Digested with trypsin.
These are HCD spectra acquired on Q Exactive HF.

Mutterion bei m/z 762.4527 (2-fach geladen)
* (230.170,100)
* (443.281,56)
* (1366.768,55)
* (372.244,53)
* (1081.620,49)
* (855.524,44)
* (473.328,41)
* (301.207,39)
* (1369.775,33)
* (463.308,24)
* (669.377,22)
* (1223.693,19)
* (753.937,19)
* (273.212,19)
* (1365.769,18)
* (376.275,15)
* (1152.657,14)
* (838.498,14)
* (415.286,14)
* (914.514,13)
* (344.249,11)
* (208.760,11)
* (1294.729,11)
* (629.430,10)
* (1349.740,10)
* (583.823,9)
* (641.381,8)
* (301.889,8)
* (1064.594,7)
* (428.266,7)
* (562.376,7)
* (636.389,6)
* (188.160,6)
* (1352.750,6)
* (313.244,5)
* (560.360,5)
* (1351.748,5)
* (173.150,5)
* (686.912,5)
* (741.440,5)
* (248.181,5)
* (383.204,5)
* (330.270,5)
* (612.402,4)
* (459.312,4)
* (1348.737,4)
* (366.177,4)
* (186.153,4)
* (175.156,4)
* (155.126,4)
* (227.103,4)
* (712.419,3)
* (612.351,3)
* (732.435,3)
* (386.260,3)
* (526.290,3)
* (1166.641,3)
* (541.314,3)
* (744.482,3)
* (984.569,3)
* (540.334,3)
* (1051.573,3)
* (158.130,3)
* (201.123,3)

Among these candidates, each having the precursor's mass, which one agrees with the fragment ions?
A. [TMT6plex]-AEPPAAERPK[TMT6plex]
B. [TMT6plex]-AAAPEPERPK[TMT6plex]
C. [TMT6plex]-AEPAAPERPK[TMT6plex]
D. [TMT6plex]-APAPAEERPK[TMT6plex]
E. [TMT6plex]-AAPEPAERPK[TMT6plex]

B fits best.

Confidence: firm
Matched peaks: 230.170 (intact tag) | 443.281 (b3) | 372.244 (b2) | 1081.620 (y7) | 855.524 (y5) | 473.328 (y2) | 301.207 (b1) | 669.377 (b5) | 1223.693 (y9) | 753.937 (precursor-17^2+) | 273.212 (a1) | 376.275 (y1) | 1152.657 (y8) | 838.498 (y5-17) | 415.286 (a3) | 344.249 (a2) | 629.430 (y3) | 641.381 (a5) | 1064.594 (y7-17) | 428.266 (y5^2+) | 741.440 (y4-17) | 383.204 (PER internal) | 612.402 (y3-17) | 227.103 (PE internal) | 612.351 (y9^2+) | 526.290 (b8^2+) | 541.314 (y7^2+) | 984.569 (y6) | 540.334 (b4) | 1051.573 (b8)